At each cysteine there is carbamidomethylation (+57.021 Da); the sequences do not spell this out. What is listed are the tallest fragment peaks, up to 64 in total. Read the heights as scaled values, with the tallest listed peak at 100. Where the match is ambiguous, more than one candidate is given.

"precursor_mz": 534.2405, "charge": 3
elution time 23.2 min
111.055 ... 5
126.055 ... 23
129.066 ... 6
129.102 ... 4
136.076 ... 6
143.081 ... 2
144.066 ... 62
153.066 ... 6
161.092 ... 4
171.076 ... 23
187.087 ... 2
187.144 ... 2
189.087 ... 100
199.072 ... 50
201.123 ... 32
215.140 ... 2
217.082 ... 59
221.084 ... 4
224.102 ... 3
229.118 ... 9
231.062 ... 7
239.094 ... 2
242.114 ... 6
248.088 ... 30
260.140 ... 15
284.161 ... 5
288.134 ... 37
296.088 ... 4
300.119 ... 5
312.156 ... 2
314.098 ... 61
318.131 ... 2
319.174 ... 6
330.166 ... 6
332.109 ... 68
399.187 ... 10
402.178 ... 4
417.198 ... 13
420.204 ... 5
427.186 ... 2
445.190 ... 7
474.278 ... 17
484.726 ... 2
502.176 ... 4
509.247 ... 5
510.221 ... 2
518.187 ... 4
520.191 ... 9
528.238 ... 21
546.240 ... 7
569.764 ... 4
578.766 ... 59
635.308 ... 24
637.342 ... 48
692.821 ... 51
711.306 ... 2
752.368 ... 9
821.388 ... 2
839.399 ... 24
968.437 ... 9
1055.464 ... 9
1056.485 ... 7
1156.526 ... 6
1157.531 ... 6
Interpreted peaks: y1-H2O = 129.102, Y immonium = 136.076, internal-IT-CO = 187.144, a2 = 189.087, b2-H2O = 199.072, internal-DI-CO = 201.123, internal-IT = 215.140, b2 = 217.082, internal-DI = 229.118, internal-TSE-H2O = 300.119, internal-TDI-H2O = 312.156, b3-H2O = 314.098, internal-TSE = 318.131, y5++ = 319.174, internal-TDI = 330.166, b3 = 332.109, a4 = 417.198, y7++ = 420.204, b4-H2O = 427.186, b4 = 445.190, y4 = 474.278, y8++ = 484.726, y9++ = 528.238, b5 = 546.240, y10-H2O++ = 569.764, y10++ = 578.766, y11++ = 635.308, y5 = 637.342, y12++ = 692.821, y6 = 752.368, y7-H2O = 821.388, y7 = 839.399, y8 = 968.437, y10 = 1156.526, y10 isotope = 1157.531
Possible peptides:
1) DTDITSESDYGNRK (0.99)
Mods: none
Molecular formula: C64H101N19O29
Monoisotopic mass: 1599.7013 Da
Matched intensity: 71%
Source protein: Leucine-rich repeat and coiled-coil domain-containing protein 1 (LRRCC1, Q9C099)
Position in protein: 328-341
Taxon: Homo sapiens
Order not fixed by the main ion series: D1-T2, G11-K14

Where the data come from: The specimen is from Homo sapiens. For digestion, trypsin was used. Fragment ions were generated by HCD.